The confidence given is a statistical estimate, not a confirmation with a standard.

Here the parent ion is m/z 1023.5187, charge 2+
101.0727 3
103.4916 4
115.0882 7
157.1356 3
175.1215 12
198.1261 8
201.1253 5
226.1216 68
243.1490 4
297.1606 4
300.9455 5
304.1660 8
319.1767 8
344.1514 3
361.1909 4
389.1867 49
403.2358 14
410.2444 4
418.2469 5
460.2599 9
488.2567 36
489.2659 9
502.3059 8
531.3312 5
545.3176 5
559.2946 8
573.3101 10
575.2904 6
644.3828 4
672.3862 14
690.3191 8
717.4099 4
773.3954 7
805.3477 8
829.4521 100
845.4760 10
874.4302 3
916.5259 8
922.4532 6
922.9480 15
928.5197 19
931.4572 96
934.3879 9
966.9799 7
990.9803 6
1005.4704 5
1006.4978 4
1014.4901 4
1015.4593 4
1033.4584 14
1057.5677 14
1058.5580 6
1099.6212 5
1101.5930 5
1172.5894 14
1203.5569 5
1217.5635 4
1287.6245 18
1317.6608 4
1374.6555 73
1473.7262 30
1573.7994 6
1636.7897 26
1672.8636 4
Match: IAPQYVSDDEVPTEVVER
Match confidence: secure
Formula: C89H140N22O33
Error: +13.4 ppm
Intensity explained: 78%
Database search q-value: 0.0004
Organism: Leuconostoc gasicomitatum
Precursor neutral mass: 2045.023 Da
Specificity: one end was not made by the enzyme
Annotation: 175.1215 is y1, 304.1660 is y2, 403.2358 is y3, 502.3059 is y4, 829.4521 is y7, 928.5197 is y8, 1057.5677 is y9, 1172.5894 is y10, 1287.6245 is y11, 1374.6555 is y12, 1473.7262 is y13, 1636.7897 is y14, 931.4572 is y16^2+, 966.9799 is y17^2+, 410.2444 is b4, 573.3101 is b5, 672.3862 is b6, 922.4532 is y16-H2O^2+, 922.9480 is y16-NH3^2+, 157.1356 is a2, 545.3176 is a5, 644.3828 is a6, 198.1261 is internal PQ-CO, 226.1216 is internal PQ, 297.1606 is internal APQ, 344.1514 is internal DEV, 389.1867 is internal PQY, 488.2567 is internal PQYV, 575.2904 is internal PQYVS, 690.3191 is internal PQYVSD, 101.0727 is imm(Q)

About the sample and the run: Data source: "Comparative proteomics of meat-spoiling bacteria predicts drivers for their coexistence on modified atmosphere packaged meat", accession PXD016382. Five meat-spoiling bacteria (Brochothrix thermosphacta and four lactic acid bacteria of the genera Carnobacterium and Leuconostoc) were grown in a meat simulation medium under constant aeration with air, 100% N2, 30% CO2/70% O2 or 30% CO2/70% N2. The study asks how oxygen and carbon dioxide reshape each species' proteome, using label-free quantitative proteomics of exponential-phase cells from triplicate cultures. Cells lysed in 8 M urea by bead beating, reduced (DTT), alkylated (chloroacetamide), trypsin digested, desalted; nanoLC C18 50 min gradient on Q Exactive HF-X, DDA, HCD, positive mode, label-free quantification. Experimental condition: material: bacterial cells; medium: meat simulation medium; time: exponential growth phase. Proteins were digested with trypsin. MS instrument: Q Exactive HF-X | fragmentation: HCD.